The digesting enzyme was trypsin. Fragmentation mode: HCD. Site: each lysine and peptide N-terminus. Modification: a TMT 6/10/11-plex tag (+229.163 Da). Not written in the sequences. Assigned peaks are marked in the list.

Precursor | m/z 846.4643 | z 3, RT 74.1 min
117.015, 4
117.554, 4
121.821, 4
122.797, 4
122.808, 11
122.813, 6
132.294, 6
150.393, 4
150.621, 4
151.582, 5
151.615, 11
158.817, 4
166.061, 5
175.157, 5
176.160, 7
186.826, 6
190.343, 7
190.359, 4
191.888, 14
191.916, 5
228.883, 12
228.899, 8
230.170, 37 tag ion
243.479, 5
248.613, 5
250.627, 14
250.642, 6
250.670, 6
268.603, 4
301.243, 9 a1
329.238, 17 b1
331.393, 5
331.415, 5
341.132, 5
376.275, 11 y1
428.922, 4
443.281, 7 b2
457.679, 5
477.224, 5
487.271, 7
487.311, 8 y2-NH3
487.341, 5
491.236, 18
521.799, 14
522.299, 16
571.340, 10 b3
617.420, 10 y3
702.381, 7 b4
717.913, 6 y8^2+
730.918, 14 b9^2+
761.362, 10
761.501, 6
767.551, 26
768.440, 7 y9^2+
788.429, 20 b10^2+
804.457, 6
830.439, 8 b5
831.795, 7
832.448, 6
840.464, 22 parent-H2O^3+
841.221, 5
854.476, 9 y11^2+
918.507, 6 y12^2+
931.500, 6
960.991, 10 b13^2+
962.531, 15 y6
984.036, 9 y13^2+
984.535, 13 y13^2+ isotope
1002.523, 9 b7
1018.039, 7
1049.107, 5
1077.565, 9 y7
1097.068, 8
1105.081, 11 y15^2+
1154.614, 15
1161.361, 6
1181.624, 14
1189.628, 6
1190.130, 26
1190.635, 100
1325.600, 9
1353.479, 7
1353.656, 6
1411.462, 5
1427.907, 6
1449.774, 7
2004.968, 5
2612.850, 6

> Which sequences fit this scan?
1) VNQMQTATKDDTELQK [very high, 99%]

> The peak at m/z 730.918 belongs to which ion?
mz=730.918; ion=b9^2+; description=the first 9 residues (VNQMQTATK), charge 2+

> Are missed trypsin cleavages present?
1, located after K9.

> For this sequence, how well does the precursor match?
The calculated value is m/z 846.4665, and the resulting error is -2.5 ppm.

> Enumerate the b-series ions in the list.
b1, b2, b3, b4, b5, b7, b9, b10 and b13.